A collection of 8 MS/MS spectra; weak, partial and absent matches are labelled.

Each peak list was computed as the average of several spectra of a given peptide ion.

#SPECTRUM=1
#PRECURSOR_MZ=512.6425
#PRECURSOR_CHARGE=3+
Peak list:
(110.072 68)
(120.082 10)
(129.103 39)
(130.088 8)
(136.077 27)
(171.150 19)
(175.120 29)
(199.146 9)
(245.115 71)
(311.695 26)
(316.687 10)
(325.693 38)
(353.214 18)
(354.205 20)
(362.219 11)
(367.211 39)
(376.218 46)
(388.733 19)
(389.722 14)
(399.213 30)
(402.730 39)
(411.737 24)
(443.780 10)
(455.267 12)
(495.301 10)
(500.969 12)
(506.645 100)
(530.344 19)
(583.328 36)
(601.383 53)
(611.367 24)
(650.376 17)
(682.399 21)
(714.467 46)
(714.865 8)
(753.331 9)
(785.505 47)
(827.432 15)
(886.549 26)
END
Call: RLGVSHTAIANKLR
Assignment confidence: 90%
What each peak is:
  110.07 immonium H
  175.12 y(1)
  316.69 b(6)-H2O++
  325.69 b(6)++
  367.21 b(7)-H2O++
  376.22 b(7)++
  402.73 b(8)-H2O++
  411.74 b(8)++
  443.78 y(8)++
  506.65 precursor-H2O+++
  530.34 y(4)
  601.38 y(5)
  650.38 b(6)
  714.47 y(6)
  785.51 y(7)
  886.55 y(8)

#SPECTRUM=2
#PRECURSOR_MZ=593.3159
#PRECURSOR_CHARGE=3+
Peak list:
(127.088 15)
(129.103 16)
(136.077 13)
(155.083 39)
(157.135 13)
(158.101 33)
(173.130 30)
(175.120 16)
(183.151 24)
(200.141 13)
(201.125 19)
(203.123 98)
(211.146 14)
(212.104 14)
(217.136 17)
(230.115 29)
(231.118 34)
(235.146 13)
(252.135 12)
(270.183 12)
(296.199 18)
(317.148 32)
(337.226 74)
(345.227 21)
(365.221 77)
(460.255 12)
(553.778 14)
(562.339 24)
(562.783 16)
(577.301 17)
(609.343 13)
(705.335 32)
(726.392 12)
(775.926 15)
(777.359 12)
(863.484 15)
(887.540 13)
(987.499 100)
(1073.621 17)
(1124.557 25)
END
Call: SIGLVIPDLENTSYTR
Assignment confidence: 60%
What each peak is:
  136.08 immonium Y
  173.13 a(2)
  175.12 y(1)
  201.13 b(2)

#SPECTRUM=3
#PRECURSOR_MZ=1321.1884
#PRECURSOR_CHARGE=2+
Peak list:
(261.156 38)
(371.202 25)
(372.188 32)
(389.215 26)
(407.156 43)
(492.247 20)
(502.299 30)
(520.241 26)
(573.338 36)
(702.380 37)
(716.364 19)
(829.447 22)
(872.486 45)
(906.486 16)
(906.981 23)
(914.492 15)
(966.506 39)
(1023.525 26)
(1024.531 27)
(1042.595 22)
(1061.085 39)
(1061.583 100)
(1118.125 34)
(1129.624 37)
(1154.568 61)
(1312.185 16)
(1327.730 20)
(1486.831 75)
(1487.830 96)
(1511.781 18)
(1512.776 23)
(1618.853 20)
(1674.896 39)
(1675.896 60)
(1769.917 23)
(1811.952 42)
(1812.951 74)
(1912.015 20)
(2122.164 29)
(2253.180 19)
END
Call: SFGDIPLVHGMPFISGIGIEALQN[+0.9840]K
Assignment confidence: 85%
What each peak is:
  372.19 y(3)-H2O
  407.16 b(4)
  492.25 a(5)
  520.24 b(5)
  829.45 b(8)
  906.98 y(17)++
  966.51 b(9)
  1023.53 b(10)
  1024.53 b(10) isotope
  1061.09 b(21)-H2O++
  1061.58 y(20)++
  1118.13 y(21)++
  1154.57 b(11)
  1312.19 precursor-H2O++
  1487.83 y(14)
  1511.78 b(14)
  1512.78 b(14) isotope
  1618.85 y(15)
  1675.90 y(16)
  1812.95 y(17)
  1912.02 y(18)
  2122.16 y(20)

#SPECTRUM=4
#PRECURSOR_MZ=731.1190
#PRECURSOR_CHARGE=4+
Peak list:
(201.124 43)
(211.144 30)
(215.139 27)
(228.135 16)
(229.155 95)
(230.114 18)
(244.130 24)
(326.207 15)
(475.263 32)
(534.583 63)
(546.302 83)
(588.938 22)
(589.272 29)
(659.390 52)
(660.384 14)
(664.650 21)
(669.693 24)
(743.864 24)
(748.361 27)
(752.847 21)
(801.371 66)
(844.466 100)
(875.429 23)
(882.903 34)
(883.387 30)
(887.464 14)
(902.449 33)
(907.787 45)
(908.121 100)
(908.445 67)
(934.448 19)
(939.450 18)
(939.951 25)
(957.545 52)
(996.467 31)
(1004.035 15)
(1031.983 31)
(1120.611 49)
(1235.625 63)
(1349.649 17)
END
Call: SIPGISFIRDYADNHDYINALANSVR
Assignment confidence: 90%
What each peak is:
  201.12 b(2)
  211.14 internal-IP
  228.14 internal-IN
  475.26 y(4)
  534.58 y(14)+++
  546.30 y(5)
  659.39 y(6)
  660.38 y(6) isotope
  743.86 y(13)++
  801.37 y(14)++
  844.47 y(8)
  875.43 y(23)+++
  907.79 y(24)+++
  908.12 y(24)+++ isotope
  908.45 y(24)+++ 2nd isotope
  957.55 y(9)
  1120.61 y(10)
  1235.63 y(11)

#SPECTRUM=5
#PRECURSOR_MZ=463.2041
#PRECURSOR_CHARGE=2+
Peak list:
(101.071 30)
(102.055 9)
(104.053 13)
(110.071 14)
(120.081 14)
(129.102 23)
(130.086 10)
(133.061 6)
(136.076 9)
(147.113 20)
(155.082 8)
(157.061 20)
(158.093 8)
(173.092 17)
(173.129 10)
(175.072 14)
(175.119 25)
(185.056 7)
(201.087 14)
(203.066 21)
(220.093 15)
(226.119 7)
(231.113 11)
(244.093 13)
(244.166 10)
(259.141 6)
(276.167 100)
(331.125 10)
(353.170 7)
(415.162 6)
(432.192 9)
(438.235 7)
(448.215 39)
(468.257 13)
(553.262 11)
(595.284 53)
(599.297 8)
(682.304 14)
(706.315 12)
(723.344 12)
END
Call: SN[+0.9840]QFGDTR
Assignment confidence: 99%
What each peak is:
  101.07 immonium Q
  120.08 immonium F
  158.09 y(1)-NH3
  175.07 a(2)
  175.12 y(1)
  185.06 b(2)-H2O
  203.07 b(2)
  244.09 internal-N[+0.9840]Q
  259.14 y(2)-NH3
  276.17 y(2)
  331.13 b(3)
  353.17 y(6)-H2O++
  448.22 y(4)
  595.28 y(5)
  706.32 y(6)-NH3
  723.34 y(6)

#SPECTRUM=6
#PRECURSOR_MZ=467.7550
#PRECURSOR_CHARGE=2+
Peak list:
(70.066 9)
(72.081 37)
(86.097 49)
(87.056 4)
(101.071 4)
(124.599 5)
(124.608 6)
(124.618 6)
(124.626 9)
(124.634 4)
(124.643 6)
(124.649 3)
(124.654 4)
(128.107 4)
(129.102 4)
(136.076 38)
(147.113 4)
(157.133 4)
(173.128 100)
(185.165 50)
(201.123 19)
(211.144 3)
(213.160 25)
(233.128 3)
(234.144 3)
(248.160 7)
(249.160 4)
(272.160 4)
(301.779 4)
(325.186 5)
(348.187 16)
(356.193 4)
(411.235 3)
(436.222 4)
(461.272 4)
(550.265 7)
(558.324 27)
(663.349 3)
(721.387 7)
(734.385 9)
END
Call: SIALNGMTK
Assignment confidence: 99%
What each peak is:
  86.10 immonium L/I
  87.06 immonium N
  129.10 y(1)-H2O
  147.11 y(1)
  173.13 a(2)
  201.12 b(2)
  248.16 y(2)
  272.16 b(3)
  356.19 internal-ALNG
  436.22 y(4)
  550.27 y(5)
  663.35 y(6)
  734.39 y(7)

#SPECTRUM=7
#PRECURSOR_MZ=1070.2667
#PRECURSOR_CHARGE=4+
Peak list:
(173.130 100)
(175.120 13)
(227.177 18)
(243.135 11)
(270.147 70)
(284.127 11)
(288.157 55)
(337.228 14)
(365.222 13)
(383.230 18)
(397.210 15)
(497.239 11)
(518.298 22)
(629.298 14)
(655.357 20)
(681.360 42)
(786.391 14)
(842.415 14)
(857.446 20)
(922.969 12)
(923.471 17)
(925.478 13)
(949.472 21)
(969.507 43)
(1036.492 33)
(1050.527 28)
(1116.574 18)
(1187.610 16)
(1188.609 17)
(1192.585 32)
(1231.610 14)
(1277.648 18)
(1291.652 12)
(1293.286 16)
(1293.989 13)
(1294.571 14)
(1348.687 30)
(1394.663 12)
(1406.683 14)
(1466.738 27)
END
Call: SISIPDQDRFWLSAGTTYAFN[+0.9840]KDASVDVGVSYMHGQSVK
Assignment confidence: 90%
What each peak is:
  173.13 a(2)
  270.15 b(3)-H2O
  288.16 b(3)
  383.23 b(4)-H2O
  518.30 y(5)
  655.36 y(6)
  786.39 y(7)
  949.47 y(8)
  1036.49 y(9)
  1192.59 y(11)
  1291.65 y(12)
  1293.29 y(35)+++
  1406.68 y(13)

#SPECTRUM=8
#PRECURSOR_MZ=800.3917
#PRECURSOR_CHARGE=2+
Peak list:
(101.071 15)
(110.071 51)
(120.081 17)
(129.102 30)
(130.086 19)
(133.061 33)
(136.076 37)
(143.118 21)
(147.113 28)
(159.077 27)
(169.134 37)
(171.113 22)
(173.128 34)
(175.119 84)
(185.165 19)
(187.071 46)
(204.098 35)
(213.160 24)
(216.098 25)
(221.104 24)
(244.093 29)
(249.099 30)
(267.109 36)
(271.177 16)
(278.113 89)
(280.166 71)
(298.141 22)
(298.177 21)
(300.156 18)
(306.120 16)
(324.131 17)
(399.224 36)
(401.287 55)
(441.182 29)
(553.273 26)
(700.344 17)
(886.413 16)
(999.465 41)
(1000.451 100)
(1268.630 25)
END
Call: SQTVHFQGN[+0.9840]PVTVAN
Assignment confidence: 90%
What each peak is:
  101.07 immonium Q
  110.07 immonium H
  120.08 immonium F
  133.06 y(1)
  187.07 y(2)-NH3
  204.10 y(2)
  216.10 b(2)
  280.17 internal-PVT-H2O
  298.18 internal-PVT
  553.27 b(5)
  700.34 b(6)
  1000.45 b(9)

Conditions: Sample source (organism): Escherichia coli. Fragmented by HCD.